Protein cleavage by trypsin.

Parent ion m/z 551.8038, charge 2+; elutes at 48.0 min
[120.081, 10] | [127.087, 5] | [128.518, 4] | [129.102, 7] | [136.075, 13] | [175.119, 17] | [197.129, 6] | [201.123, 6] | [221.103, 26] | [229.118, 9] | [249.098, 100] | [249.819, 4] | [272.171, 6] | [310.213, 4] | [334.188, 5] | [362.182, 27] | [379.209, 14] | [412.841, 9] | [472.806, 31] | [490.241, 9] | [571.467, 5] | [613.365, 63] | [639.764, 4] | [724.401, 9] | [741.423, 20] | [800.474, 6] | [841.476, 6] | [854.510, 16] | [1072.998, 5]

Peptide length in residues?
9 residues.

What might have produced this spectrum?
[Gln->pyro-Glu]-QHLQPVLER (0.99)

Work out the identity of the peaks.
175.12 is y1 | 197.13 is int PV | 221.10 is a2 | 249.10 is b2 | 310.21 is int PVL | 334.19 is a3 | 362.18 is b3 | 379.21 is int HLQ | 490.24 is b4 | 613.37 is y5 | 724.40 is y6-NH3 | 741.42 is y6 | 854.51 is y7

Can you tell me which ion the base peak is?
That peak, m/z 249.098, is b2: the first 2 residues (QH), charge 1+.

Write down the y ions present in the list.
y1, y5, y6 and y7.

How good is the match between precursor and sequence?
By calculation the m/z is 551.8038, which means an error of 0.0 ppm.